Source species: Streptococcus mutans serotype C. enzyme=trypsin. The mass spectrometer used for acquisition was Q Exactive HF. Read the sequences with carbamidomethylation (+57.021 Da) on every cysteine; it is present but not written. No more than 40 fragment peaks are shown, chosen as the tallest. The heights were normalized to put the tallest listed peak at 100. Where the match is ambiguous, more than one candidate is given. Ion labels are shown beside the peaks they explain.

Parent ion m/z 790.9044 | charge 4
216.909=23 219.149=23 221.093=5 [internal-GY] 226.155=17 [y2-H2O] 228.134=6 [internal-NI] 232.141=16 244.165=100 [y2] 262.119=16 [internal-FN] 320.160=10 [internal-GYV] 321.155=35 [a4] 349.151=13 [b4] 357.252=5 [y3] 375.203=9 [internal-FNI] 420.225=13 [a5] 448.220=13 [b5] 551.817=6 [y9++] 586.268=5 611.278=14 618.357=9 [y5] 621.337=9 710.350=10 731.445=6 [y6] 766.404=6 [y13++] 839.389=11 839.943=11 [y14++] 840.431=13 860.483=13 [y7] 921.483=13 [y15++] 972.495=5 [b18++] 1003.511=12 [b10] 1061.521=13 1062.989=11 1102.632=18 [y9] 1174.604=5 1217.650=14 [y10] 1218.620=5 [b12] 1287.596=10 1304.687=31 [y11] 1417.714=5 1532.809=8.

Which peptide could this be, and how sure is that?
  GAGYVLKDQATNTYFNISDNKEINFLPK - 99%

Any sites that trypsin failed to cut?
n = 2; after K7 and K21.

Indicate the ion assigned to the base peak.
The ion at m/z 244.165 is y2, corresponding to the last 2 residues (PK), charge 1+.

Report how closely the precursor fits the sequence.
Theoretical m/z = 790.9042, thus error = +0.3 ppm.